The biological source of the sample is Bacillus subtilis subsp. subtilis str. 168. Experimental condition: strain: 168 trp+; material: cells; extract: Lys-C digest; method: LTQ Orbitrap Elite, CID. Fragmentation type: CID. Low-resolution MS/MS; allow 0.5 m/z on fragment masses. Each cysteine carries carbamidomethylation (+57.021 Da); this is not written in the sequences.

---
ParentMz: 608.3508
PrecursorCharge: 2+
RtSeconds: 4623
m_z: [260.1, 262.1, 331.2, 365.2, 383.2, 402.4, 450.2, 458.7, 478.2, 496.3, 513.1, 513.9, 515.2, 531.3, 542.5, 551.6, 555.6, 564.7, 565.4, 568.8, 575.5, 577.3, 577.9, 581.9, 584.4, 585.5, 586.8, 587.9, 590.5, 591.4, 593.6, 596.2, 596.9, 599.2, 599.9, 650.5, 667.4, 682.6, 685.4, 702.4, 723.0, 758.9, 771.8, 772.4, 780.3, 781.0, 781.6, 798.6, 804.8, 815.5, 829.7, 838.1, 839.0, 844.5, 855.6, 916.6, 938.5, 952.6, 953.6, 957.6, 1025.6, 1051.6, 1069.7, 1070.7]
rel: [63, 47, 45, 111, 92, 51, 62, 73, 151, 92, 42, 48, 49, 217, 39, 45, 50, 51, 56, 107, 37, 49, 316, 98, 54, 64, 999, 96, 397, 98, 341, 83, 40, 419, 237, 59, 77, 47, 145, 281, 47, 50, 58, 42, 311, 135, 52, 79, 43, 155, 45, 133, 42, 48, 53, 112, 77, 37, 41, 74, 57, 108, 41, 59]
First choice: EGLTLK(carb)EAALK 90%
Modified residues: carbamylation on K6
Formula: C53H94N14O18
Theoretical neutral mass: 1214.6871 Da
Mass error: -0.0 ppm
Bond coverage: 7 of 10
Fragment ions: 260.1 is y2; 331.2 is y3; 402.4 is y4; 531.3 is y5; 702.4 is y6; 815.5 is y7; 916.6 is y8; 685.4 is b6; 383.2 is b4-H2O; 496.3 is b5-H2O; 667.4 is b6-H2O; 938.5 is b9-H2O; 1051.6 is b10-H2O; 599.2 is prec-H2O(2+)